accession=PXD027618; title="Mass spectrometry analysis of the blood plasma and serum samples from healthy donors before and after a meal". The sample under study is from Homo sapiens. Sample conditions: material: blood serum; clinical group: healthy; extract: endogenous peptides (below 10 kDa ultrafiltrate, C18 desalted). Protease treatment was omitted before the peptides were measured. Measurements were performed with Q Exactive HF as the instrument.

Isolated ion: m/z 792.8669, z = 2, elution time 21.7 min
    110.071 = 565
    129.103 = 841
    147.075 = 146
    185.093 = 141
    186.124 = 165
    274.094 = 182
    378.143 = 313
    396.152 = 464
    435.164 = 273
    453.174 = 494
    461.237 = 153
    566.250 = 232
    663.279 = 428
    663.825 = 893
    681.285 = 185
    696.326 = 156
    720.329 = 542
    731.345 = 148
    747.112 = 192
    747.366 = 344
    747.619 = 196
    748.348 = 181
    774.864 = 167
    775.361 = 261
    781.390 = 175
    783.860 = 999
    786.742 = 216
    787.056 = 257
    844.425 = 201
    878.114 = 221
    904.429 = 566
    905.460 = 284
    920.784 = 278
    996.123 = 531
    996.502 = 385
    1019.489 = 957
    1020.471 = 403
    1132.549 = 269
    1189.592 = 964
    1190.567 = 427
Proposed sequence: EEHGIDLAGSDRGASA (0.90)
Formula: C63H101N21O27
Calculated monoisotopic mass: 1583.7176 Da
Share of listed intensity explained: 57%
Cleavages seen: 7 of 15
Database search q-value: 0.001
Protein match: Tubulin beta-1 chain (TUBB1, Q9H4B7)
Protein positions: 26-41
Taxon: Homo sapiens
Observed mass: 1583.719 Da
Order not fixed by the main ion series: L7-A8, G9-S15
Explained peaks:
imm. H	110.07
b3-H2O	378.14
b3	396.15
b4-H2O	435.16
b4	453.17
b5	566.25
b6-H2O	663.28
y14 2+	663.83
b6	681.29
b14-NH3 2+	696.33
y8	720.33
b15 2+	748.35
precursor-H2O 2+	783.86
b9-H2O	904.43
y11	1019.49
y12	1132.55
y13	1189.59